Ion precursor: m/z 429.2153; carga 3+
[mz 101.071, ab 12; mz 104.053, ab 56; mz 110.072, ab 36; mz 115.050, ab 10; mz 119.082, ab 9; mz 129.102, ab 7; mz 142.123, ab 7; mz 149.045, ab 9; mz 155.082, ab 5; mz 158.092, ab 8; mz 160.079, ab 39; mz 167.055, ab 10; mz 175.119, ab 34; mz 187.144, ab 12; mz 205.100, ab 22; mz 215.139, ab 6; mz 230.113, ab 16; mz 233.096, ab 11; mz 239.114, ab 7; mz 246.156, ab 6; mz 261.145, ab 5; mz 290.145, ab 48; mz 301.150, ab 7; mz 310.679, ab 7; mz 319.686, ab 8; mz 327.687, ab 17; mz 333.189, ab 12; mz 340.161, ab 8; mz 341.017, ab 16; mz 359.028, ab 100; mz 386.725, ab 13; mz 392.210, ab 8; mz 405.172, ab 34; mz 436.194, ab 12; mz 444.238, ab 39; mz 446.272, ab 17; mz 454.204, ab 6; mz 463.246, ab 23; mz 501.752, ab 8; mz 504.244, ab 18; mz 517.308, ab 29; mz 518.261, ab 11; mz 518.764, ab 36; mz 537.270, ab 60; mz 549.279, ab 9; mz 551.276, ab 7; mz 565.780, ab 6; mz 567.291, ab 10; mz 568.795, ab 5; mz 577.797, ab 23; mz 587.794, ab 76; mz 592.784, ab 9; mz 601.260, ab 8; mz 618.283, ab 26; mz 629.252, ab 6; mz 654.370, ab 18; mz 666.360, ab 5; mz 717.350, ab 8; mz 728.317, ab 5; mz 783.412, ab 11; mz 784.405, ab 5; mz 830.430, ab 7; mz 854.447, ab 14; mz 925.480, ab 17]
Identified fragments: y1 175.119, y2 246.156, y3 333.189, y4 446.272, y5 517.308, y6 654.370, y6++ 327.687, y7 783.412, y7++ 392.210, y8 854.447, y9 925.480, y9++ 463.246, y11++ 577.797, b2 233.096, y1-NH3 158.092, y10-NH3++ 518.764, y11-H2O++ 568.795, a2 205.100, TQA internal 301.150, Imm-Q 101.071, Imm-M 104.053, Imm-H 110.072
Proposed peptide: MTQAAEHALSAR
Confidence in the match: secure
PTMs: none; Chemical formula: C52H88N18O18S; Calculated monoisotopic mass: 1284.6245 Da; Error: -0.3 ppm; Backbone bonds with an ion: 11 of 11; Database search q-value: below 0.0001; Precursor neutral mass: 1284.624 Da
Probable second peptide in the scan: GGTTHIVNVDDR/3 at m/z 428.55, with b2 115.050, y2 290.145, y3 405.172, b5 454.204, y4 504.244, b6 567.291, y5 618.283, b7 666.360, y6 717.350, y7 830.430

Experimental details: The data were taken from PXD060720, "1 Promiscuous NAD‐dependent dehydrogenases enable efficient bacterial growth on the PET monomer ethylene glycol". The material is from Paracoccus denitrificans SD1. Sample details: material: cells. Protease for the digest: trypsin. Spectra were recorded on Orbitrap Exploris 480 using HCD fragmentation.